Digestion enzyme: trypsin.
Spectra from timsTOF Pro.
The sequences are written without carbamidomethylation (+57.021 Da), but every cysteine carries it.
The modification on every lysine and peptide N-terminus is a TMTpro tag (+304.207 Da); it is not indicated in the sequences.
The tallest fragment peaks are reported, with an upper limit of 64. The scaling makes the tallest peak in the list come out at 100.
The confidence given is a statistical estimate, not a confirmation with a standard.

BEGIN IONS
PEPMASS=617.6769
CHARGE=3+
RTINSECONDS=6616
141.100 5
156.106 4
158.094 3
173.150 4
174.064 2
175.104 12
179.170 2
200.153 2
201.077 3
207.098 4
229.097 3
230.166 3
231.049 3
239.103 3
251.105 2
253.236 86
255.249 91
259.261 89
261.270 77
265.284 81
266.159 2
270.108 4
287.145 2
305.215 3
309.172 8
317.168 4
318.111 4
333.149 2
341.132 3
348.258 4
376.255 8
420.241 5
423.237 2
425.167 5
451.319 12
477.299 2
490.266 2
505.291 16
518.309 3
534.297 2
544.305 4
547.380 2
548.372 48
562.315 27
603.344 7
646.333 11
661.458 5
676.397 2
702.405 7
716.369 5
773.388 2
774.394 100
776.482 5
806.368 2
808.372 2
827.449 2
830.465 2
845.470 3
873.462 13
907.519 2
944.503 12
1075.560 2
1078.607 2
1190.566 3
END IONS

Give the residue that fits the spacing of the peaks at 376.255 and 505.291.
The residue mass of glutamate (E) is 129.043, which matches the gap of 129.036.

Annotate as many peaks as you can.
{"451.319": "y1 +K", "548.372": "y2 +P", "661.458": "y3 +L", "776.482": "y4 +D", "907.519": "y5 +M", "376.255": "b1 +A", "505.291": "b2 +E", "562.315": "b3 +G", "774.394": "b5 +PD", "873.462": "b6 +V", "944.503": "b7 +A", "1190.566": "b9 +MD", "544.305": "b3-H2O", "348.258": "a1", "477.299": "a2", "845.470": "a6", "270.108": "int. GPD", "318.111": "int. AMD", "305.215": "whole tag"}

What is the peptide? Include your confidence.
AEGPDVAMDLPK
Probability: 99%
Alternative assignments: none found

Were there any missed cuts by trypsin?
No.

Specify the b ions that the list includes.
b1, b2, b3, b5, b6, b7 and b9.

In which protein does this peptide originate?
Neuroblast differentiation-associated protein AHNAK isoform X20 (Ahnak, A0A9J7GVT0), residues 3304 to 3315 (not unique: other genes encoding it, 1).

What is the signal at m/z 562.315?
The peak at m/z 562.315 belongs to b3, i.e. the first 3 residues (AEG), charge 1+.